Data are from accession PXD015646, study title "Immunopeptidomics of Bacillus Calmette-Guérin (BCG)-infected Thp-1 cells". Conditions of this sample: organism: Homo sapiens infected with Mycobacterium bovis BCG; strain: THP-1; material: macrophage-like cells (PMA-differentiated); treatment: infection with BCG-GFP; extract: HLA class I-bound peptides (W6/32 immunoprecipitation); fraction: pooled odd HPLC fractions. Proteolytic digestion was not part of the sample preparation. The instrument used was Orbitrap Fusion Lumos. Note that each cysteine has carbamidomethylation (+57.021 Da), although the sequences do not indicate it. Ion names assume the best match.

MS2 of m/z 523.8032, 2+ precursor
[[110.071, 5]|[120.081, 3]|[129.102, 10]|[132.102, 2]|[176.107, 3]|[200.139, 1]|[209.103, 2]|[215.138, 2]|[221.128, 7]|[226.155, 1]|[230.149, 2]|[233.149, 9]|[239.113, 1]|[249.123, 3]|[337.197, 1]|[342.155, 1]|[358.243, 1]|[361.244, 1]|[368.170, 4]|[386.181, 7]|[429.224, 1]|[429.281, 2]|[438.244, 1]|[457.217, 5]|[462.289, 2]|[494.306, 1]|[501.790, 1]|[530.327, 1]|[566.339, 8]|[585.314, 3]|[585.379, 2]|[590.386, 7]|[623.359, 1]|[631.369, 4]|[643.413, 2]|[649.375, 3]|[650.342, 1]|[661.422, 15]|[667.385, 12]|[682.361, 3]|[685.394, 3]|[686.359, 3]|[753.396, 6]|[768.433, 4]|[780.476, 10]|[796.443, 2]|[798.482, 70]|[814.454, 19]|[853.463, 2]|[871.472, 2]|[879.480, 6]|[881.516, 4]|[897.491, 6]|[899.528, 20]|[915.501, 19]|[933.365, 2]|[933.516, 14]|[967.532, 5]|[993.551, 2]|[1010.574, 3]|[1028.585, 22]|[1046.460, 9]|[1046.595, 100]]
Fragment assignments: 132.10 is y1 +L, 233.15 is y2 +T, 361.24 is y3 +K, 462.29 is y4 +T, 590.39 is y5 +K, 661.42 is y6 +A, 798.48 is y7 +H, 899.53 is y8 +T, 249.12 is b2 +FT, 386.18 is b3 +H, 457.22 is b4 +A, 585.31 is b5 +K, 686.36 is b6 +T, 814.45 is b7 +K, 915.50 is b8 +T, 215.14 is y2-H2O, 643.41 is y6-H2O, 780.48 is y7-H2O, 881.52 is y8-H2O, 368.17 is b3-H2O, 796.44 is b7-H2O, 897.49 is b8-H2O, 221.13 is a2, 429.22 is a4, 1046.60 is precursor, 200.14 is int(AK), 209.10 is int(HA), 230.15 is int(KT), 239.11 is int(TH), 337.20 is int(HAK), 358.24 is int(KTK), 429.28 is int(AKTK), 438.24 is int(THAK), 110.07 is imm H, 120.08 is imm F
First choice: FTHAKTKTL
How sure: 0.99
Other candidates: none found
Modifications: none
Chemical formula: C48H79N13O13
Bonds covered: 8 of 8
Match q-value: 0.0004
Order not fixed by the main ion series: none